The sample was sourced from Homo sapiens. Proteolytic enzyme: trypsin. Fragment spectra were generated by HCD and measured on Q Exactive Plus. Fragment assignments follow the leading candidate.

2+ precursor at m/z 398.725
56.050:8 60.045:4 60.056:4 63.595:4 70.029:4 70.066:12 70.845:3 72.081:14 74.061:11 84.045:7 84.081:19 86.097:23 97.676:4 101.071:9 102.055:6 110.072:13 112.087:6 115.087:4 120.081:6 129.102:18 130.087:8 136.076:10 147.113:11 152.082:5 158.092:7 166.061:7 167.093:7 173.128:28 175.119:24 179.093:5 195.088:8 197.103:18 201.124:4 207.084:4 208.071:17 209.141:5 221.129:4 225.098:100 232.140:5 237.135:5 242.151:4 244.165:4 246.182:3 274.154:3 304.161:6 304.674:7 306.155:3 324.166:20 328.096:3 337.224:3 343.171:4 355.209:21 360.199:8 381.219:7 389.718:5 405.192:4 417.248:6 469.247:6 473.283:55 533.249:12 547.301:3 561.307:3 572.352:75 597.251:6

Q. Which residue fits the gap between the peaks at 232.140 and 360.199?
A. For a gap of 128.059, the match is glutamine (Q), with residue mass 128.059.

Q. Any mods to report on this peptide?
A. The answer is no.

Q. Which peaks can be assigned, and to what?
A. 175.12 is y1 +R, 232.14 is y2 +G, 360.20 is y3 +Q, 473.28 is y4 +L, 572.35 is y5 +V, 355.21 is y6 2+ +H, 225.10 is b2 +SH, 324.17 is b3 +V, 158.09 is y1-NH3, 343.17 is y3-NH3, 306.16 is b3-H2O, 547.30 is b5-H2O, 274.15 is b5-H2O 2+, 60.05 is a1, 197.10 is a2, 389.72 is p-H2O 2+, 209.14 is int(HV-CO), 237.14 is int(HV), 242.15 is int(LQ), 72.08 is imm. V, 84.05 is imm. Q-NH3, 86.10 is imm. L/I, 101.07 is imm. Q, 110.07 is imm. H, 112.09 is imm. R-NH3

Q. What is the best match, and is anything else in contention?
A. SHVLQGR
How sure: confident, 99%

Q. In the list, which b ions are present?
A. b2 and b3.

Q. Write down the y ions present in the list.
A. y1, y2, y3, y4, y5 and y6.